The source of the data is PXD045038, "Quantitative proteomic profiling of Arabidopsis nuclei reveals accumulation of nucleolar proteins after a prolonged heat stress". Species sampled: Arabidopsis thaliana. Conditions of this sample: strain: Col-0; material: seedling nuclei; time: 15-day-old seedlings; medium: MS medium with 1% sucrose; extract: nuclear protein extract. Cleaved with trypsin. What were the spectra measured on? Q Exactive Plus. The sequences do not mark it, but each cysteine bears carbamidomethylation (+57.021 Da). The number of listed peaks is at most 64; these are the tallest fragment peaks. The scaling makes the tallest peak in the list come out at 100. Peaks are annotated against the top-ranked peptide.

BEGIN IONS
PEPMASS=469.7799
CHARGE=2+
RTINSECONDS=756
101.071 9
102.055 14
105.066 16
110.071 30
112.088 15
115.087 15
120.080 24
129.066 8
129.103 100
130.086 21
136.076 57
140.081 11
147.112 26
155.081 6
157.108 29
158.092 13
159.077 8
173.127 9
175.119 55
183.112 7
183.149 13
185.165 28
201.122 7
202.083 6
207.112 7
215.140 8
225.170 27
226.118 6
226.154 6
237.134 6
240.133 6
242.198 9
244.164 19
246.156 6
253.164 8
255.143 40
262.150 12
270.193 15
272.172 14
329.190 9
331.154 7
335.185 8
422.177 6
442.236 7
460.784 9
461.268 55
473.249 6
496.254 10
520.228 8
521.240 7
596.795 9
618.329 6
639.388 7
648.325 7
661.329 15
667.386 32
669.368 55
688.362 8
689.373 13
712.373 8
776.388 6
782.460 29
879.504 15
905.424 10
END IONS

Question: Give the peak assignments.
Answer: y1 +R at 175.119; y2 +P at 272.172; y4 +SN at 473.249; y6 +PV at 669.368; y6++ at 335.185; y7 +L at 782.460; b2 +RL at 270.193; b6 at 667.386; y1-H2O at 157.108; y1-NH3 at 158.092; y2-NH3 at 255.143; b2-NH3 at 253.164; a2 at 242.198; precursor-NH3++ at 461.268; imm R-NH3 at 112.088

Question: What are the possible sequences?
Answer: RLPVSNPR [99%]

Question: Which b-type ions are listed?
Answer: b2 and b6.

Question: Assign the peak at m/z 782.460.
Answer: m/z 782.460 is y7: the last 7 residues (LPVSNPR), charge 1+.

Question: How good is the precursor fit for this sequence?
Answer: The theoretical value, m/z 469.7802, yields a relative error of -0.5 ppm.